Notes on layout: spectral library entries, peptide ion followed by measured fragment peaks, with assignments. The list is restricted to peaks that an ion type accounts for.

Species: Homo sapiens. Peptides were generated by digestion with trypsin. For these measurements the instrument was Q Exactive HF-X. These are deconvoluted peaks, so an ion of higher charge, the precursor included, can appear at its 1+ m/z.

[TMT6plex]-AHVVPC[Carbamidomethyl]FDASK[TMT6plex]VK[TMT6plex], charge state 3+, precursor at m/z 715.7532
110.071 0.214 imm. H
230.171 1.000 tag ion
273.213 0.114 a1
301.208 0.223 b1
376.277 0.174 y1
410.272 0.087 a2
438.267 0.482 b2
475.345 0.078 y2
537.336 0.423 b3
636.405 0.313 b4
919.636 0.078 y4
990.673 0.395 y5
1105.700 0.055 y6
1509.853 0.555 y9
ID confidence: 99%

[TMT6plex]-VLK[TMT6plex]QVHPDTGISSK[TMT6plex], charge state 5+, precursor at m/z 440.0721
110.071 0.346 imm. H
147.077 0.053 internal-SS-CO
159.077 0.023 internal-TG
175.072 0.032 internal-SS
185.093 0.035 internal-PD-CO
213.087 0.133 internal-PD
230.171 0.238 tag ion
232.158 0.036 y2(2+)
256.093 0.015 internal-DTG-H2O
274.104 0.089 internal-DTG
296.125 0.078 internal-PDT-H2O
301.245 0.022 a1
314.136 0.049 internal-PDT
329.239 0.071 b1
371.157 0.148 internal-PDTG
376.277 0.517 y1
442.324 0.024 b2
445.298 0.037 y2-H2O
463.309 0.391 y2
532.331 0.041 y3-H2O
771.588 0.019 a3
799.582 0.192 b3
899.646 0.135 a4
927.642 0.663 b4
998.715 0.410 a5
1026.710 0.992 b5
1135.774 0.668 a6
1163.769 1.000 b6
1375.849 0.423 b8
1448.902 0.051 a9
1458.887 0.177 b9-H2O
1476.896 0.047 b9
1515.908 0.209 b10-H2O
1533.918 0.252 b10
ID confidence: 99%

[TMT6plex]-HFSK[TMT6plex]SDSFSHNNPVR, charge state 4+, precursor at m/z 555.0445
110.072 0.738 imm. H
112.087 0.065 imm. R-NH3
120.081 0.201 imm. F
158.093 0.063 y1-NH3
175.119 0.328 y1
230.171 1.000 tag ion
354.215 0.061 y3-NH3
367.230 0.108 b1
371.241 0.127 y3
485.284 0.104 y4
599.328 0.200 y5
736.387 0.087 y6
1160.651 0.390 b6
1229.672 0.131 b7-H2O
1247.683 0.122 b7
1366.759 0.137 a8
1394.753 0.094 b8
1453.788 0.079 a9
1463.774 0.133 b9-H2O
1481.781 0.104 b9
ID confidence: 99%

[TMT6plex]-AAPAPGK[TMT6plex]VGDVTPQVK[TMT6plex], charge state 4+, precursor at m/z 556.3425
101.071 0.033 imm. Q
198.124 0.061 internal-PQ-CO
226.119 0.225 internal-PQ
230.171 0.510 tag ion
272.123 0.032 internal-VGD
273.213 0.072 a1
301.208 0.181 b1
325.189 0.030 internal-PQV
344.250 0.074 a2
372.245 0.526 b2
376.277 0.550 y1
469.299 0.040 b3
475.345 0.505 y2
512.341 0.074 a4
540.336 0.320 b4
585.395 0.076 y3-H2O
586.377 0.143 y3-NH3
603.405 0.175 y3
683.431 0.146 y4-NH3
700.458 0.613 y4
783.458 0.340 internal-PGK[TMT6plex]VGD
1023.674 0.171 a7
1051.670 0.176 b7
1122.745 0.040 a8
1150.739 0.088 b8
1207.760 0.031 b9
1322.787 1.000 b10
1421.857 0.175 b11
1494.907 0.055 a12
1504.893 0.051 b12-H2O
1522.904 0.104 b12
ID confidence: 99%